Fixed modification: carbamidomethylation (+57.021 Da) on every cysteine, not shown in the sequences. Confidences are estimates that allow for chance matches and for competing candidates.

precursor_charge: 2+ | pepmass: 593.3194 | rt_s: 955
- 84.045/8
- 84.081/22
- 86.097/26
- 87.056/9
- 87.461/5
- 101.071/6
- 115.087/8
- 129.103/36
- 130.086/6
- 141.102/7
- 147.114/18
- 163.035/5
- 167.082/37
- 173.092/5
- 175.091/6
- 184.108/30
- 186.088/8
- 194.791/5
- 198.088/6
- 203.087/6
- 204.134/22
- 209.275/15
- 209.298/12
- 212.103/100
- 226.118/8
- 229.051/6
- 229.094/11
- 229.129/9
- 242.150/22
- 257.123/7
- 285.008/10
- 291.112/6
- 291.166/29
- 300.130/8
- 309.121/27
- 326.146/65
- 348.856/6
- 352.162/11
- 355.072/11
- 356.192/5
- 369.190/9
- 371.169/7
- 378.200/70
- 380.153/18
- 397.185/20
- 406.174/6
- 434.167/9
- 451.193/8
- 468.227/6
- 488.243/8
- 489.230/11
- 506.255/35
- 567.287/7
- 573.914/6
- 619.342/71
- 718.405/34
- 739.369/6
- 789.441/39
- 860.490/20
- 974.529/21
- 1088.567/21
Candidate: PNNAAVLQSSGK
Certainty: confident, 99%
Molecular formula: C49H84N16O18
Mass error: +7.8 ppm
Intensity explained: 80%
Cleavages seen: 11 of 11
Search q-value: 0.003
From protein: Peptidylglycine alpha-amidating monooxygenase (PAM, A0ABI7YCV6)
Location: 564-575
Protein's organism: Felis catus
Termini: one end was not made by the enzyme
Order not shown by the fragments: none
Interpreted peaks: 212.10 = b2; 619.34 = y6; 378.20 = y4; 326.15 = b3; 789.44 = y8; 129.10 = y1-H2O; 506.26 = y5; 718.41 = y7; 184.11 = a2; 291.17 = y3; 309.12 = b3-NH3; 86.10 = immonium L/I; 84.08 = immonium K-NH3; 242.15 = int. LQ; 204.13 = y2; 974.53 = y10; 1088.57 = y11; 860.49 = y9; 397.19 = b4; 380.15 = b4-NH3; 147.11 = y1; 489.23 = y5-NH3; 229.09 = int. NN; 369.19 = a4; 87.06 = immonium N; 451.19 = b5-NH3; 84.05 = immonium Q-NH3; 488.24 = y5-H2O; 300.13 = int. NNA; 186.09 = int. NA; 257.12 = int. NAA; 567.29 = b6; 371.17 = int. NNAA; 468.23 = b5; 130.09 = y1-NH3; 101.07 = immonium Q; 356.19 = int. NAAV

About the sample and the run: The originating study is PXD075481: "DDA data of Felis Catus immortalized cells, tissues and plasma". The specimen is from Felis catus. Sample conditions: material: brain tissue; health: healthy. Digestion protease: trypsin. Instrument: Q Exactive HF (fragmentation by HCD).